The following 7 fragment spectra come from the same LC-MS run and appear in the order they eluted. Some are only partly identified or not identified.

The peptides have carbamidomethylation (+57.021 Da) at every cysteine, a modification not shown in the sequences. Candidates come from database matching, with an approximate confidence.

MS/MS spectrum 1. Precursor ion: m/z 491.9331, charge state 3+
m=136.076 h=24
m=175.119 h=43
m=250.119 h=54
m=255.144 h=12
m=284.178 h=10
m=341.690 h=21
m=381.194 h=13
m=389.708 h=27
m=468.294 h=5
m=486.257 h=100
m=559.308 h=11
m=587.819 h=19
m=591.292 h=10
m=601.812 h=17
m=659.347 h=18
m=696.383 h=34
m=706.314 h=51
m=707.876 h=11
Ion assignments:
y1	175.119
y4	468.294
y6	696.383
y9^2+	559.308
y11^2+	659.347
b6^2+	389.708
b10^2+	601.812
y2-17	255.144
b6-17^2+	381.194
precursor-17^3+	486.257
Proposed peptide: RAEHQRPMPVPR
Match probability: 0.99
Precursor mass error: -0.6 ppm | Protein: D-hydantoinase/dihydropyrimidinase (pydB, A0A140FWK2) | Location: 468-479 | Species: Pseudomonas putida

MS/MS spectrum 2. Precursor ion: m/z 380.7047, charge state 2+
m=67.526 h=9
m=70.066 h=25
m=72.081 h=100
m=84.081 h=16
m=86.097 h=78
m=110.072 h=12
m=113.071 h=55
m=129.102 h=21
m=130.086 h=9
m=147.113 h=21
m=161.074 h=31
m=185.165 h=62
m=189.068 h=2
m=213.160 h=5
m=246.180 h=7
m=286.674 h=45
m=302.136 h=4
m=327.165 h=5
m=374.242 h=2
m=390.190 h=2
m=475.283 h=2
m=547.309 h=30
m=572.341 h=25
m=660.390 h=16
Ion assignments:
y1	147.113
y2	246.180
y4	374.242
y5	475.283
y6	572.341
y6^2+	286.674
b2	189.068
y1-18	129.102
y1-17	130.086
a2	161.074
int PTGA	327.165
imm P	70.066
imm V	72.081
imm K-17	84.081
Proposed peptide: GMPTGAVK
Match probability: 0.99
Precursor mass error: -0.1 ppm | Protein: DNA polymerase I (polA, Q88RK6) | Location: 30-37 | Species: Pseudomonas putida

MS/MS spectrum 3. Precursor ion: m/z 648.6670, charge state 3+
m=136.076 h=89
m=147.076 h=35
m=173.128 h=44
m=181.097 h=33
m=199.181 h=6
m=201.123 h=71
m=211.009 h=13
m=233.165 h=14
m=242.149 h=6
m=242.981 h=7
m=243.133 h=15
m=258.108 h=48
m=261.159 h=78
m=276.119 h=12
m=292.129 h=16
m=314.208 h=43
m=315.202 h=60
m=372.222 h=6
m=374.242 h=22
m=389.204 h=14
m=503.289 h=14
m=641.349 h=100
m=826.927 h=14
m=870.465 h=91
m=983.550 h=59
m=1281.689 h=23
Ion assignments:
y4	372.222
y12	1281.689
y12^2+	641.349
y15^2+	826.927
b2	292.129
y2-17	201.123
imm Y	136.076
Proposed peptide: YQEELPGLERPPYPGAK
Match probability: 0.60

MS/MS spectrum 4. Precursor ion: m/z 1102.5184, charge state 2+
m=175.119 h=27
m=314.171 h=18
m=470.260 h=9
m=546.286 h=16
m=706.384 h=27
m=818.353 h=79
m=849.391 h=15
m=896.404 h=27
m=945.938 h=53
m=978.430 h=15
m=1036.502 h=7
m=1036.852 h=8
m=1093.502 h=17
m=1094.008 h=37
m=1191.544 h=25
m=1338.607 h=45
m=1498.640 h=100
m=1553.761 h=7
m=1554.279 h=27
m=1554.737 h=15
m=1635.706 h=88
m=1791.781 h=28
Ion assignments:
y1	175.119
y4	546.286
y7	849.391
y8	978.430
y10	1191.544
y11	1338.607
y12	1498.640
y13	1635.706
y13^2+	818.353
y15	1791.781
y15^2+	896.404
y16^2+	945.938
b3	314.171
b5	470.260
b7	706.384
precursor-18^2+	1093.502
precursor-17^2+	1094.008
Proposed peptide: ALEVGVHCFNVESTDELER
Match probability: 0.99
Precursor mass error: +0.3 ppm | Protein: Diaminopimelate decarboxylase (lysA-II, Q88CF4) | Location: 114-132 | Species: Pseudomonas putida

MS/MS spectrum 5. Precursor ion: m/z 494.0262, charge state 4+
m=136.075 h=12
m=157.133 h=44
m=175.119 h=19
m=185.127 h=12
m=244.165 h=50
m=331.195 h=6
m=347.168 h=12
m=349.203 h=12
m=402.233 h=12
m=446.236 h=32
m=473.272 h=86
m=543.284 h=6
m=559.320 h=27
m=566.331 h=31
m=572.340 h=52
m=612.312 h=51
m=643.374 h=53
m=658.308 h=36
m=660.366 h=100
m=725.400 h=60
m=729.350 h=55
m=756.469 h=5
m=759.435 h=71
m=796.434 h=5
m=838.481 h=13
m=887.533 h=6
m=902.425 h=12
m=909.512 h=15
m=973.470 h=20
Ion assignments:
y1	175.119
y3	347.168
y4	446.236
y5	559.320
y6	660.366
y7	759.435
y8	887.533
y10^2+	566.331
b2	185.127
a2	157.133
Proposed peptide: LADGTRLDPFKVTLVGDR
Match probability: 0.99
Precursor mass error: +0.8 ppm | Protein: Dipeptidase (PP_0203, Q88RC9) | Location: 183-200 | Species: Pseudomonas putida
Probably mixed in: LFDHVIIAVAASPK (3+, m/z 494.29): y2 244.165, y3 331.195, y4 402.233, y5 473.272, y6 572.340, b5 612.312, y7 643.374, b6 725.400, b7 838.481

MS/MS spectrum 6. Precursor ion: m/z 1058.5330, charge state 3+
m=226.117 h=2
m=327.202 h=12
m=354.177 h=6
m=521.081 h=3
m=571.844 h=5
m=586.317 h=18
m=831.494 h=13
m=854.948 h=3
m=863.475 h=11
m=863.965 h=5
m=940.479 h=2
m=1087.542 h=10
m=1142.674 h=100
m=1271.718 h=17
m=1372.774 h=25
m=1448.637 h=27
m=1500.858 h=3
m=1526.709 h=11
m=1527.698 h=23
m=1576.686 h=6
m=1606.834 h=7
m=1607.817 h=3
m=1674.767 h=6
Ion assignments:
y8	831.494
y11	1142.674
y11^2+	571.844
y12	1271.718
y13	1372.774
y16^2+	863.475
b6	586.317
b9	940.479
b10	1087.542
b13	1448.637
y16-17^2+	854.948
b14-18	1527.698
int PQ	226.117
int PQQ	354.177
Proposed peptide: AKASDLPEQFSCNPQQTEPTIAALQTSLK
Match probability: 0.90
Precursor mass error: +1.9 ppm | Protein: Phosphate transporter (pitB, Q88N43) | Location: 286-314 | Species: Pseudomonas putida

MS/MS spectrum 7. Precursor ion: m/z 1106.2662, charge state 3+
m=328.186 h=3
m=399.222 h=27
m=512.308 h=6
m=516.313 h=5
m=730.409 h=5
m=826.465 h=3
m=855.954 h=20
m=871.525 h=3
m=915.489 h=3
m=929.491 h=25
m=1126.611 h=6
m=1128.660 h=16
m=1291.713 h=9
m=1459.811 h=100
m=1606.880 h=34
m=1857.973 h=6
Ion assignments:
y5	516.313
y8	871.525
y11	1128.660
y12	1291.713
y14	1459.811
y14^2+	730.409
y15	1606.880
b3	328.186
b4	399.222
b5	512.308
b8	826.465
b11	1126.611
b17^2+	855.954
b18	1857.973
b18^2+	929.491
Proposed peptide: IVDAIKADGKDPSGPFVFPAYSAVELIAQGIK
Match probability: 0.90
Precursor mass error: +0.4 ppm | Protein: Branched-chain amino acids ABC transporter-periplasmic leucine binding subunit (livK, Q88NR4) | Location: 284-315 | Species: Pseudomonas putida

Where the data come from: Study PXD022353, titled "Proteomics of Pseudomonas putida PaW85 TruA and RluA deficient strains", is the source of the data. The biological source of the sample is Pseudomonas putida KT2440. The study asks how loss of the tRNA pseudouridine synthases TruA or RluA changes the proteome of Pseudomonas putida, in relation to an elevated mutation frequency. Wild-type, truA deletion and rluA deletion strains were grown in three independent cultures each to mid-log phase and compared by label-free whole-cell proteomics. Conditions of this sample: strain: PaW85 (KT2440 isogenic); material: whole cells; genotype: truA deletion; medium: M9 glucose + casamino acids; time: mid-log phase. The proteins underwent trypsin digestion. What were the spectra measured on? LTQ Orbitrap XL.